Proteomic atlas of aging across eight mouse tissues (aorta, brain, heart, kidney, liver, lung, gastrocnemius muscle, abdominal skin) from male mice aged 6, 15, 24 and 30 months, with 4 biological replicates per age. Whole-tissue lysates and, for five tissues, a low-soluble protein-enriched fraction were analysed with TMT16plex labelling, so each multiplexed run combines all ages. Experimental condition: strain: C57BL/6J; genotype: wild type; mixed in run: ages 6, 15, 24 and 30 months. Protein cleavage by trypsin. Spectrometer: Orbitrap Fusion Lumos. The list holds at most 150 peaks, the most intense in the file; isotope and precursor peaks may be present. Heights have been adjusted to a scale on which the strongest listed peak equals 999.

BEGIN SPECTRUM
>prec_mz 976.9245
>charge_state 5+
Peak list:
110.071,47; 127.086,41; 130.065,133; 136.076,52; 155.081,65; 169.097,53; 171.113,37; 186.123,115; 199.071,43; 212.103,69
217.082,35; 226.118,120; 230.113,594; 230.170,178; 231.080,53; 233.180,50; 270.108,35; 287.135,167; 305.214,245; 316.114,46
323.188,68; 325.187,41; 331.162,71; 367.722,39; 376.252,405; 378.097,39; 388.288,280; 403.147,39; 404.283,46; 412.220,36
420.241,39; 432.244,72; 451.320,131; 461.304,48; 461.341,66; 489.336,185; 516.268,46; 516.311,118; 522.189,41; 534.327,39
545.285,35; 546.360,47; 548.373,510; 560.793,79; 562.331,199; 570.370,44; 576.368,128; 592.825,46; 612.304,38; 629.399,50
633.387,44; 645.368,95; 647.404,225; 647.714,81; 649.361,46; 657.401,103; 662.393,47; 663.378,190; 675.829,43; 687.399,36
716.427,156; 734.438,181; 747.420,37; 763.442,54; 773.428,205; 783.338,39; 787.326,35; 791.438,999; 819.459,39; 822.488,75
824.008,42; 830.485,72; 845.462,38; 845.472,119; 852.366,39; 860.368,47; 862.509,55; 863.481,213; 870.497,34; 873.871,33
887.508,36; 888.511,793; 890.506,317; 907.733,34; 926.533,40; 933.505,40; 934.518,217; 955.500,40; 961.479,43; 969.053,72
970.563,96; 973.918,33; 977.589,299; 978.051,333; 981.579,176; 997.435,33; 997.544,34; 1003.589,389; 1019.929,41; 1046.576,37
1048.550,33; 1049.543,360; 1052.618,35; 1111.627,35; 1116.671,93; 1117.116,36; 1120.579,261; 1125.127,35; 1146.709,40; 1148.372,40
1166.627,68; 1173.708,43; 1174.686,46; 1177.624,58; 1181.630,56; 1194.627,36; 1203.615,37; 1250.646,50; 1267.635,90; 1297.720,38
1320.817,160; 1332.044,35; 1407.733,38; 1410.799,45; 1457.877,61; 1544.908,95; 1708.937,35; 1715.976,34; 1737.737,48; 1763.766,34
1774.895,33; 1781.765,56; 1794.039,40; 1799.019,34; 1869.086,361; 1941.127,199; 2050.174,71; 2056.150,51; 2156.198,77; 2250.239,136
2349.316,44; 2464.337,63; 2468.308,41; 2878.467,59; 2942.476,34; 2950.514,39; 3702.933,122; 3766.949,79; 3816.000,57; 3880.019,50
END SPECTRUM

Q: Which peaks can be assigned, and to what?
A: imm(H) = 110.071, PG-CO internal = 127.086, PG internal = 155.081, AP internal = 169.097, LG internal = 171.113, DT-H2O internal = 199.071, PGG internal = 212.103, DT internal = 217.082, PQ internal = 226.118, TQ internal = 230.113, tag ion = 305.214, AED internal = 316.114, PQV internal = 325.187, y4(2+) = 367.722, b1 = 376.252, DM(ox)D internal = 378.097, DTDA internal = 403.147, PQVS internal = 412.220, y1 = 451.320, y2 = 548.373, b2 = 562.331, HK(tmtpro) internal = 570.370, K(tmtpro)AE internal = 633.387, b3-H2O = 645.368, SHK(tmtpro) internal = 657.401, b3 = 663.378, y4-H2O = 716.427, y4 = 734.438, a4 = 763.442, b4-H2O = 773.428, b4 = 791.438, y10(2+) = 822.488, a5 = 862.509, y6-H2O = 870.497, y6 = 888.511, b5 = 890.506, y12-NH3(2+) = 926.533, y13(2+) = 970.563, PQVSHK(tmtpro) internal = 981.579, b6 = 1003.589, b7 = 1116.671, b15(2+) = 1125.127, y7 = 1320.817, y8 = 1457.877, y9 = 1544.908, y12 = 1869.086, y15 = 2156.198

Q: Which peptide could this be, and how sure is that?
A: (tmtpro)-AWTQVLLGQAEDK(tmtpro)AEVDM(ox)DTDAPQVSHK(tmtpro)PGGEPK(tmtpro), probability 0.99

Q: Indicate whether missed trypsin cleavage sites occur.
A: 1 missed, following K13.